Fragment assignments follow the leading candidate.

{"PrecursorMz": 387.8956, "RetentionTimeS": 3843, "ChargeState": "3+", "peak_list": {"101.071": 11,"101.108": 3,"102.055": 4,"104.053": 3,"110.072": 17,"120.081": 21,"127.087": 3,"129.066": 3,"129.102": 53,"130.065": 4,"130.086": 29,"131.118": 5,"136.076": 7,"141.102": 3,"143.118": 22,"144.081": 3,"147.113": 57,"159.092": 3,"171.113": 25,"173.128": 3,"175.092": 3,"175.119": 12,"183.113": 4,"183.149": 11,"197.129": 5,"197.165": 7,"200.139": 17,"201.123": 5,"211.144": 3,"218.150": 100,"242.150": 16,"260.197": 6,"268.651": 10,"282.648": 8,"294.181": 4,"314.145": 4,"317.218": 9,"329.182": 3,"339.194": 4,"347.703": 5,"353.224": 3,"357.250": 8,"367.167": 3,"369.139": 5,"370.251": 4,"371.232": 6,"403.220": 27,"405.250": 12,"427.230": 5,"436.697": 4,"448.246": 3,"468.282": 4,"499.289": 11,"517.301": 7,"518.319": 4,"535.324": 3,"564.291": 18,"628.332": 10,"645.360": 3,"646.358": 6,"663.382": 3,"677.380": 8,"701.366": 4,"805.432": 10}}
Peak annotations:
101.071 Q immonium
101.108 K immonium
102.055 E immonium
110.072 H immonium
129.102 y1-H2O
130.086 y1-NH3
147.113 y1
260.197 y2
282.648 b4²⁺
314.145 b2
339.194 b5²⁺
357.250 y3
403.220 b6²⁺
427.230 b3
468.282 y4-NH3
564.291 b4
677.380 b5
805.432 b6
Proposed peptide: (+27.99)-ERLHLQPIK (0.35); else other (0.65)

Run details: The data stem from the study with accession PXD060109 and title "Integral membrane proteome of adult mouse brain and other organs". Species of origin: Mus musculus. Recorded for this sample: genotype: wild type; material: skeletal muscle; extract: integral membrane fraction (carbonate-extracted); time: adult. The peptides result from digestion with trypsin.